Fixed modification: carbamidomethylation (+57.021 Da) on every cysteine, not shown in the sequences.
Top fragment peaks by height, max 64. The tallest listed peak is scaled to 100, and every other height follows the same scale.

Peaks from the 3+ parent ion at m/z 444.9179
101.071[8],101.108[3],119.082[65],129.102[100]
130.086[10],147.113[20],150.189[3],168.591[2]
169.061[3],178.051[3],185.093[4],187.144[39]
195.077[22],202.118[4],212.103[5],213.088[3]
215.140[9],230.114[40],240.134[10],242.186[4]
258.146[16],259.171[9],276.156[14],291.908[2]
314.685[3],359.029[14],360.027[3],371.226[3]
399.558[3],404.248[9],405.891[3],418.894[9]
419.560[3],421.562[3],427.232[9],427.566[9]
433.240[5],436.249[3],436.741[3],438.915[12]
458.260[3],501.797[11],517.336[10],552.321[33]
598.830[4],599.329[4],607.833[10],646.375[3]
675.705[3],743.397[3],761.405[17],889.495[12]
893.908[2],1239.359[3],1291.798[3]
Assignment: TQTLKDELKEK
Confidence in the match: almost certain
Molecular formula: C57H101N15O21
Backbone bonds with an ion: 9 of 10
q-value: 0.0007
Protein's organism: Mus musculus
Neutral mass: 1331.732 Da
Order not fixed by the main ion series: T1-Q2
Labelled peaks:
ion	m/z
y1 +K	147.113
y2 +E	276.156
y3 +K	404.248
y4 +L	517.336
y4++	259.171
y5 +E	646.375
y6 +D	761.405
y7 +K	889.495
y8++ +L	501.797
y9++ +T	552.321
b2 +TQ	230.114
y1-H2O	129.102
y1-NH3	130.086
y2-H2O	258.146
y5-H2O++	314.685
y6-H2O	743.397
y7-H2O++	436.249
y7-NH3++	436.741
y10-NH3++	607.833
b2-H2O	212.103
b2-NH3	213.088
a2	202.118
prec-H2O+++	438.915
internal TL-CO	187.144
internal TL	215.140
internal LK	242.186
internal ELK	371.226
internal TLKD	458.260
imm(Q)	101.071
imm(K)	101.108

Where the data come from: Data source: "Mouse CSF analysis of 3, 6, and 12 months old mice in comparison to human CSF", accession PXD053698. Species in the dataset: Homo sapiens and Mus musculus. The study develops an improved cisterna magna sampling method that yields larger volumes of blood-free cerebrospinal fluid from individual mice. Mouse CSF from wild-type mice at 3, 6 and 12 months, including repeated sampling of the same mice, was profiled by label-free proteomics and compared with human CSF from subjects without neurological disease. For digestion, trypsin was used. The measurements used Q Exactive as the mass spectrometer and HCD for fragmentation.